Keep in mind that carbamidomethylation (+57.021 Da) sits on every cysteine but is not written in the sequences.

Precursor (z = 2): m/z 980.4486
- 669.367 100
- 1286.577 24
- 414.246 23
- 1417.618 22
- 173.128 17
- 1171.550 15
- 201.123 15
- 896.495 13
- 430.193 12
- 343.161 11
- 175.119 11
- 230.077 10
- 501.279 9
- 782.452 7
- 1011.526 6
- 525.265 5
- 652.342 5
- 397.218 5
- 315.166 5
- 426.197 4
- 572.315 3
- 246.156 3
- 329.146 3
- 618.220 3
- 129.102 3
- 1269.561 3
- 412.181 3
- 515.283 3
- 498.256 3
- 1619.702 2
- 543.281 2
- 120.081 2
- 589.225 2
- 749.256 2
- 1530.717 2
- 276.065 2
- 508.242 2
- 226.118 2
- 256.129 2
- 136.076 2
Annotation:
m/z 175.12: y1 +R
m/z 246.16: y2 +A
m/z 414.25: y4 +PA
m/z 501.28: y5 +S
m/z 572.32: y6 +A
m/z 669.37: y7 +P
m/z 782.45: y8 +I
m/z 896.50: y9 +N
m/z 1011.53: y10 +D
m/z 1171.55: y11 +C
m/z 1286.58: y12 +D
m/z 1417.62: y13 +M
m/z 1530.72: y14 +L
m/z 201.12: b2 +TV
m/z 315.17: b3 +N
m/z 430.19: b4 +D
m/z 543.28: b5 +L
m/z 397.22: y4-NH3
m/z 652.34: y7-NH3
m/z 1269.56: y12-NH3
m/z 412.18: b4-H2O
m/z 525.27: b5-H2O
m/z 173.13: a2
m/z 515.28: a5
m/z 230.08: internal ND
m/z 256.13: internal PAS
m/z 276.07: internal DC
m/z 329.15: internal VND
m/z 343.16: internal NDL
Best hit: TVNDLMDCDNIPASPAAR, 99%
PTMs: only the fixed ones
Formula: C79H130N24O30S2
Share of listed intensity explained: 93%
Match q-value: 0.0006
Measured neutral mass: 1958.883 Da

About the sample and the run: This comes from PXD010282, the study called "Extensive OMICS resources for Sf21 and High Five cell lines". Species listed for the study: Spodoptera frugiperda and Trichoplusia ni. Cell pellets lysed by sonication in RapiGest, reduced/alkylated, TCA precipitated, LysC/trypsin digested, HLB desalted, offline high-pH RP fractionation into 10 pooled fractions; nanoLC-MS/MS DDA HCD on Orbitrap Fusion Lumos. Conditions of this sample: strain: Sf21; material: cells; extract: tryptic peptides, high pH reversed-phase prefractionated; method: MaxQuant Andromeda peak list, HCD FTMS. Digestion of the proteins employed trypsin. Note that fragments of known charge are reported as if singly charged.